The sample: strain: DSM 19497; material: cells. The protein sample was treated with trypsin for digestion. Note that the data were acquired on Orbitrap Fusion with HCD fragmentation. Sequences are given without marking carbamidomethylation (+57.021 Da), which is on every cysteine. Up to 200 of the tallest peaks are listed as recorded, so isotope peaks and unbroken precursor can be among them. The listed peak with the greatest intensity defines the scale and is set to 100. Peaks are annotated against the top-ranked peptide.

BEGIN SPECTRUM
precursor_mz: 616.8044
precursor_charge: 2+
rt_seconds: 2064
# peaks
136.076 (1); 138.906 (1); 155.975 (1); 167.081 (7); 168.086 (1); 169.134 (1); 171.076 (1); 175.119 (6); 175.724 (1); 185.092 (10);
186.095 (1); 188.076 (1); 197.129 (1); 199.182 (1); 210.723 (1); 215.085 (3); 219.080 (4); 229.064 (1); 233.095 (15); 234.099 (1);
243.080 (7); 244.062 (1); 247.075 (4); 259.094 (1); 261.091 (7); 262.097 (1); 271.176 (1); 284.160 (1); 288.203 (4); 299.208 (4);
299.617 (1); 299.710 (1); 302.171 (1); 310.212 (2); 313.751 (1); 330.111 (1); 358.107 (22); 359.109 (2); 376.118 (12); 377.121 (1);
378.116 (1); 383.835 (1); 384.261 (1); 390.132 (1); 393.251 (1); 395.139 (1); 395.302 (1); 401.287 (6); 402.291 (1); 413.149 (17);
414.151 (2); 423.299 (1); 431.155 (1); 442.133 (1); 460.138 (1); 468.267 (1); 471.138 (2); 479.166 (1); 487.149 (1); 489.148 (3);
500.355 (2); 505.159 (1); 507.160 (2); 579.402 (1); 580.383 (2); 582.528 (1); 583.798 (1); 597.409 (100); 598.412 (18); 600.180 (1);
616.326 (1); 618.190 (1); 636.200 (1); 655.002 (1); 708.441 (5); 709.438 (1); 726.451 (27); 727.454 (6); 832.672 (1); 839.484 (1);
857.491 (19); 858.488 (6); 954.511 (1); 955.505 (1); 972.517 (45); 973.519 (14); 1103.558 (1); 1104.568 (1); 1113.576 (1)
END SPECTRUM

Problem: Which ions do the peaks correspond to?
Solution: 597.409 = y5+; 972.517 = y8+; 726.451 = y6+; 358.107 = b3-H2O+; 857.491 = y7+; 598.412 = y5+ isotope; 233.095 = a2+; 973.519 = y8+ isotope; 376.118 = b3+; 243.080 = b2-H2O+; 261.091 = b2+; 727.454 = y6+ isotope; 858.488 = y7+ isotope; 175.119 = y1+; 401.287 = y3+; 708.441 = y6-H2O+; 288.203 = y2+; 219.080 = int. MD-CO; 247.075 = int. MD; 299.208 = y5++; 489.148 = b4-H2O+; 580.383 = y5-NH3+; 500.355 = y4+; 310.212 = int. PVL; 507.160 = b4+; 359.109 = b3-H2O+ isotope; 954.511 = y8-H2O+; 1103.558 = y9+; 169.134 = int. PV-CO; 709.438 = y6-H2O+ isotope; 197.129 = int. PV; 636.200 = b5+; 384.261 = y3-NH3+; 377.121 = b3+ isotope; 234.099 = a2+ isotope; 479.166 = a4+; 402.291 = y3+ isotope; 1104.568 = y9+ isotope; 378.116 = int. MDM; 299.710 = y5++ isotope; 839.484 = y7-H2O+; 271.176 = y2-NH3+; 423.299 = int. PVLI; 262.097 = b2+ isotope

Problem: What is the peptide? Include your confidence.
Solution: EMDMEPVLIR [0.99]

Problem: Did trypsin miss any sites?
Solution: It has none.